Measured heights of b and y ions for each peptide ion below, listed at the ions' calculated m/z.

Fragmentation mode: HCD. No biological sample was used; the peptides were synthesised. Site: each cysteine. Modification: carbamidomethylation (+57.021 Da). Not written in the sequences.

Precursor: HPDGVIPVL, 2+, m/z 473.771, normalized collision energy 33
132.102 <28> = y1
231.170 <8> = y2
235.119 <17> = b2
310.164 <2> = b6^2+
328.223 <15> = y3
350.146 <2> = b3
407.167 <2> = b4
506.236 <27> = b5
619.320 <100> = b6
815.441 <8> = b8

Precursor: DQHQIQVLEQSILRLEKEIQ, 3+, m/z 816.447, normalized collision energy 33
147.076 <100> = y1
244.093 <11> = b2
260.160 <48> = y2
375.680 <9> = b6^2+
381.152 <68> = b3
389.203 <4> = y3
425.214 <8> = b7^2+
481.756 <4> = b8^2+
509.210 <56> = b4
514.809 <1> = y8^2+
517.298 <13> = y4
546.278 <4> = b9^2+
571.351 <1> = y9^2+
614.867 <2> = y10^2+
622.294 <27> = b5
646.341 <3> = y5
653.823 <3> = b11^2+
678.896 <7> = y11^2+
743.417 <6> = y12^2+
750.353 <17> = b6
759.425 <3> = y6
799.959 <9> = y13^2+
844.958 <6> = b14^2+
849.421 <17> = b7
901.500 <2> = b15^2+
913.523 <13> = y15^2+
915.526 <4> = y7
962.505 <6> = b8
966.021 <8> = b16^2+
970.065 <18> = y16^2+
1028.610 <7> = y8
1030.068 <7> = b17^2+
1034.094 <12> = y17^2+
1091.548 <4> = b9
1094.590 <10> = b18^2+
1102.624 <6> = y18^2+
1141.694 <2> = y9
1151.132 <4> = b19^2+
1228.726 <4> = y10

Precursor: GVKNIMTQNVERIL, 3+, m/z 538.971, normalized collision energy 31
132.102 <36> = y1
157.097 <9> = b2
245.186 <5> = y2
315.203 <4> = y5^2+
322.183 <4> = b6^2+
372.707 <7> = b7^2+
399.235 <11> = b4
401.287 <16> = y3
493.758 <6> = b9^2+
512.319 <54> = b5
530.330 <100> = y4
629.398 <59> = y5
643.360 <31> = b6
685.864 <5> = b12^2+
729.909 <10> = y12^2+
743.441 <97> = y6
871.500 <13> = y7
972.547 <18> = y8
986.509 <6> = b9

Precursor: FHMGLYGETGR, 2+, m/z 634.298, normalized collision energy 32
175.119 <3> = y1
232.140 <1> = y2
285.135 <96> = b2
333.188 <8> = y3
416.175 <24> = b3
462.231 <1> = y4
473.197 <4> = b4
519.252 <11> = y5
560.764 <34> = y10^2+
586.281 <5> = b5
682.315 <21> = y6
749.344 <2> = b6
795.400 <7> = y7
852.421 <63> = y8
983.461 <100> = y9

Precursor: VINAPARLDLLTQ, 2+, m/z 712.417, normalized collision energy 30
147.076 <69> = y1
213.160 <33> = b2
248.124 <100> = y2
327.203 <44> = b3
361.208 <6> = y3
398.240 <13> = b4
475.775 <3> = b9^2+
513.801 <4> = y9^2+
532.317 <5> = b10^2+
639.382 <3> = b12^2+
722.431 <2> = b7
835.515 <3> = b8
858.504 <2> = y7
929.541 <2> = y8
950.542 <24> = b9
1026.594 <72> = y9
1063.626 <33> = b10
1097.631 <15> = y10
1176.710 <60> = b11
1211.674 <44> = y11
1277.758 <21> = b12

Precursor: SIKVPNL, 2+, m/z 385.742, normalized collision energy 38
132.102 <33> = y1
201.123 <27> = b2
246.145 <18> = y2
329.218 <23> = b3
343.198 <79> = y3
428.287 <100> = b4
442.266 <7> = y4
525.340 <7> = b5
570.361 <9> = y5

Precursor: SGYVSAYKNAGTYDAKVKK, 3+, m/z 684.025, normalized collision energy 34
145.061 <10> = b2
147.113 <21> = y1
275.208 <28> = y2
287.208 <2> = y5^2+
308.124 <100> = b3
374.276 <16> = y3
407.193 <9> = b4
476.777 <3> = y8^2+
494.225 <3> = b5
502.371 <6> = y4
565.262 <3> = b6
573.408 <23> = y5
597.828 <5> = y11^2+
661.875 <18> = y12^2+
688.435 <17> = y6
743.407 <21> = y13^2+
778.925 <11> = y14^2+
822.441 <67> = y15^2+
851.499 <16> = y7
871.975 <26> = y16^2+
952.546 <9> = y8
970.463 <3> = b9
1009.568 <24> = y9
1080.605 <17> = y10
1194.648 <36> = y11
1322.743 <6> = y12

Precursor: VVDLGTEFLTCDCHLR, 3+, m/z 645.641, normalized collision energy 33
175.119 <22> = y1
199.144 <52> = b2
288.203 <17> = y2
314.171 <54> = b3
425.262 <11> = y3
427.255 <2> = b4
430.679 <2> = y6^2+
481.203 <12> = y7^2+
537.745 <8> = y8^2+
585.293 <28> = y4
611.279 <15> = y9^2+
675.800 <11> = y10^2+
700.320 <21> = y5
714.367 <2> = b7
726.324 <11> = y11^2+
754.835 <28> = y12^2+
811.377 <6> = y13^2+
860.350 <51> = y6
868.890 <16> = y14^2+
918.424 <5> = y15^2+
961.398 <100> = y7
974.519 <2> = b9
1074.482 <51> = y8
1221.550 <36> = y9
1350.593 <16> = y10
1508.662 <5> = y12
1510.655 <2> = b13

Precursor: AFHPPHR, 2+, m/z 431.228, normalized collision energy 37
175.119 <47> = y1
253.645 <12> = y4^2+
312.178 <13> = y2
322.175 <4> = y5^2+
356.172 <12> = b3
409.231 <26> = y3
506.283 <100> = y4
643.342 <8> = y5

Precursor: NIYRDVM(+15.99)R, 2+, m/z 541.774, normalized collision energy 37
175.119 <79> = y1
228.134 <36> = b2
322.154 <2> = y2
391.198 <6> = b3
421.223 <16> = y3
428.211 <2> = y6^2+
536.250 <8> = y4
547.299 <13> = b4
662.326 <100> = b5
761.394 <16> = b6
908.429 <6> = b7